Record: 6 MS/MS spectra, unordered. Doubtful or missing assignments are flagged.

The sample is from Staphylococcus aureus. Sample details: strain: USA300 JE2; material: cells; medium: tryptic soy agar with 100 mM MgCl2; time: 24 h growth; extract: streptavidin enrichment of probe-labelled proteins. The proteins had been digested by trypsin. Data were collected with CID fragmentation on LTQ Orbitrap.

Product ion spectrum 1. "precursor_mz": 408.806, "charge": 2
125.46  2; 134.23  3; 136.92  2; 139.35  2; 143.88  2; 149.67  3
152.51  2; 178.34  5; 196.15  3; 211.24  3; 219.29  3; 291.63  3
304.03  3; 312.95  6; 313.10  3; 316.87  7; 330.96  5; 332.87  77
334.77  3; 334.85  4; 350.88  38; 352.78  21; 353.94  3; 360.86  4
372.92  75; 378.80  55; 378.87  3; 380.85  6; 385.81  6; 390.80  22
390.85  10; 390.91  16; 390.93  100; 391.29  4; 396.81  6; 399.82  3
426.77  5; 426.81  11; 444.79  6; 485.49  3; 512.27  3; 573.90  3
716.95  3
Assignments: no ion series assigned
Best match: no reliable match

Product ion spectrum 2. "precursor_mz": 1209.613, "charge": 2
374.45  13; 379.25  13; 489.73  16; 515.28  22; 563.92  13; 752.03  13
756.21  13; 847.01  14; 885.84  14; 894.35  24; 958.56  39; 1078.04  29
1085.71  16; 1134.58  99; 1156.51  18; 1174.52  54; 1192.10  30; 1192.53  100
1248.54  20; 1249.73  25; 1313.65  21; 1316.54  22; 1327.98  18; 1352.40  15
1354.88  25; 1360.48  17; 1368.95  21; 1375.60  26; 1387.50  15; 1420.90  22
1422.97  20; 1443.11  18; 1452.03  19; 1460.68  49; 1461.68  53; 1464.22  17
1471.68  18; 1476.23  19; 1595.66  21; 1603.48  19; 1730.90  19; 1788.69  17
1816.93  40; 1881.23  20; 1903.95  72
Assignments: no ion series assigned
Best match: no confident match

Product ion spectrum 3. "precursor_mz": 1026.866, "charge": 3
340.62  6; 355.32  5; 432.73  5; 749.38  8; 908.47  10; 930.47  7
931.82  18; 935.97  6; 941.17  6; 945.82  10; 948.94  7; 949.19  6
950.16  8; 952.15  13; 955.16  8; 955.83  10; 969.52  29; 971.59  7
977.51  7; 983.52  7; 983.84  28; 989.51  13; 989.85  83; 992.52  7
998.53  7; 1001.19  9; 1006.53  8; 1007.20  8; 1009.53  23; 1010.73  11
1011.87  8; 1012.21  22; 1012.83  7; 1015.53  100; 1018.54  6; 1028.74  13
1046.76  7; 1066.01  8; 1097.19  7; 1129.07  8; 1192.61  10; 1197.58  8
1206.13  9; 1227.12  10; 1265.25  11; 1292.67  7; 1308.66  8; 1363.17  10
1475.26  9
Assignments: no ion series assigned
Best match: no reliable match

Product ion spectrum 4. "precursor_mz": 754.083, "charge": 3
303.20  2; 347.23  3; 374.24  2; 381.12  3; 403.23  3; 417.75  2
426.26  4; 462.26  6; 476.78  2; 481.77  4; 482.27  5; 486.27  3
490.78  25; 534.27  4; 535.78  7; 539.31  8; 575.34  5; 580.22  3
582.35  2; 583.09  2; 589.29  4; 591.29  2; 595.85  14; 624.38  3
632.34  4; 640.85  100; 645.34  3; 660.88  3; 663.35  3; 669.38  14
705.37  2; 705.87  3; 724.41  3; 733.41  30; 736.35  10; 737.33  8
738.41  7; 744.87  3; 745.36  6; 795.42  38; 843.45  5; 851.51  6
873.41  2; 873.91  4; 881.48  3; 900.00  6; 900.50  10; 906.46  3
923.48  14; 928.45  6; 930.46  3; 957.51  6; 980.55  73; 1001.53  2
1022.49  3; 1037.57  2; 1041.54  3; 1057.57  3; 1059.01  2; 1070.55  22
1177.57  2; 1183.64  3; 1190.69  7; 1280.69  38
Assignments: no ion series assigned
Best match: unidentified

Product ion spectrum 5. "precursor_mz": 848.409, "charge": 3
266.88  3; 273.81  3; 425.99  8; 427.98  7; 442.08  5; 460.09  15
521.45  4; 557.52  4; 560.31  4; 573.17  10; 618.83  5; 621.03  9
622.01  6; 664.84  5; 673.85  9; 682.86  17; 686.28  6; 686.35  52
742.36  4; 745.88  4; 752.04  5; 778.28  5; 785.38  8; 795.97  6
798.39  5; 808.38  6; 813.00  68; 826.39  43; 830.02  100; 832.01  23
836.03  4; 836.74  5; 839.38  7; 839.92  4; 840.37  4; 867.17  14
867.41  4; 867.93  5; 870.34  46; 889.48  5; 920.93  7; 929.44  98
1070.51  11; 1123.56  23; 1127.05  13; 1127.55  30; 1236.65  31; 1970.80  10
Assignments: no ion series assigned
Best match: no peptide assigned

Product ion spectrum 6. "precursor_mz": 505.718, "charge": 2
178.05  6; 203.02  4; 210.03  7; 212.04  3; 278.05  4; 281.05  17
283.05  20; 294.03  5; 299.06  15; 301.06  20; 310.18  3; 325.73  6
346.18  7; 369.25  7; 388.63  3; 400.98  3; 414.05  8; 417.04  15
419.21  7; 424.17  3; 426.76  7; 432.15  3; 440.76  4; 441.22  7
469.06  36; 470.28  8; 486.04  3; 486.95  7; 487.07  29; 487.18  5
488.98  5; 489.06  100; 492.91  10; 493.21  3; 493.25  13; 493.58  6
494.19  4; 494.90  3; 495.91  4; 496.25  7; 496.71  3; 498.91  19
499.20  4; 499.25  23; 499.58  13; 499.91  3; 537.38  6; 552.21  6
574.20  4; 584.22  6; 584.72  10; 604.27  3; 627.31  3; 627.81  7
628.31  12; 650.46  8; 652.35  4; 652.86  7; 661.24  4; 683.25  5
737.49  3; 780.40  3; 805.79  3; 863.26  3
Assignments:
310.18,y2+
441.22,y3+
604.27,y4+
552.21,b4-H2O+
683.25,b5-H2O+
496.71,parent-H2O++
Best match: ENYYMYK
Estimated confidence: 45%
Runners-up: other, probability 55%